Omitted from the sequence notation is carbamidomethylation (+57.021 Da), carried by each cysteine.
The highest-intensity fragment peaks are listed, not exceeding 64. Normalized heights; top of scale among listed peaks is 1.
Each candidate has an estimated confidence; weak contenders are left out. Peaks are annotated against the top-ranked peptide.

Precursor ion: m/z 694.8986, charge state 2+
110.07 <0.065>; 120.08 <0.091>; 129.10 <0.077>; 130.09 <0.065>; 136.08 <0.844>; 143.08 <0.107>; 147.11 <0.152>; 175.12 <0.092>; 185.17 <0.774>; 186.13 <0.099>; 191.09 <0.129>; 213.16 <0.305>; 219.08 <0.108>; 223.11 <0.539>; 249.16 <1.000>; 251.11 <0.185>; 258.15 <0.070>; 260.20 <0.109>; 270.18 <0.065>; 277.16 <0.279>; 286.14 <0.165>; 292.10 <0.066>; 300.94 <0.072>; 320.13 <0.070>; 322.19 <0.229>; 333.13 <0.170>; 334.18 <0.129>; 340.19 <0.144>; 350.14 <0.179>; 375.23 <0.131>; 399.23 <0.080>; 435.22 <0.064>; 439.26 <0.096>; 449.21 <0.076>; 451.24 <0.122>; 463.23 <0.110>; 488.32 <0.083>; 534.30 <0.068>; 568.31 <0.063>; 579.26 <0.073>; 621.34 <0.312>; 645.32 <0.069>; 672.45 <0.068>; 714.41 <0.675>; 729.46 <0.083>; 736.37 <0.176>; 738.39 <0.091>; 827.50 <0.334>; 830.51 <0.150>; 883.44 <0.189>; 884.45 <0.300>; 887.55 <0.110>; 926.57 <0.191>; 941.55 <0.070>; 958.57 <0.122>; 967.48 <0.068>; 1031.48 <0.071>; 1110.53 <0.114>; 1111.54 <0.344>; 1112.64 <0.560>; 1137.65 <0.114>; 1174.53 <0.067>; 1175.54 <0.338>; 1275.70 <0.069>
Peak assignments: {"147.11": "y1 +K", "375.23": "y3 +VE", "488.32": "y4 +I", "714.41": "y6 +PE", "827.50": "y7 +L", "926.57": "y8 +V", "1112.64": "y10 +GE", "1275.70": "y11 +Y", "277.16": "b2 +LY", "334.18": "b3 +G", "463.23": "b4 +E", "129.10": "y1-H2O", "130.09": "y1-NH3", "258.15": "y2-H2O", "249.16": "a2", "286.14": "int(GEV)", "340.19": "int(LPE)", "350.14": "int(YGE)", "399.23": "int(GEVL)", "439.26": "int(EVLP)", "449.21": "int(YGEV)", "568.31": "int(PEIVE)", "136.08": "Imm-Y"}
Sequence: LYGEVLPEIVEK
Chance of being right: 0.99
Close rivals: -
Modifications: none
Formula: C65H105N13O20
Calculated monoisotopic mass: 1387.7599 Da
Precursor mass error: +16.4 ppm
Matched intensity: 46%
Cleavages seen: 9 of 11
Source protein: DNA polymerase III PolC-type (polC, A0AAW9JNV0)
Protein positions: 846-857
Stretches of unproven order: P7-E8, V10-E11
Probably mixed in: VLGSM[Oxidation]FDGIEFR (2+), giving y1 175.12, b2 213.16, b3 270.18, y2 322.19, y3 451.24, y5 621.34, y6 736.37, y7 883.44, y10 1174.53

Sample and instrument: Proteins were digested with trypsin. The measurements used Q Exactive HF-X as the mass spectrometer and HCD for fragmentation.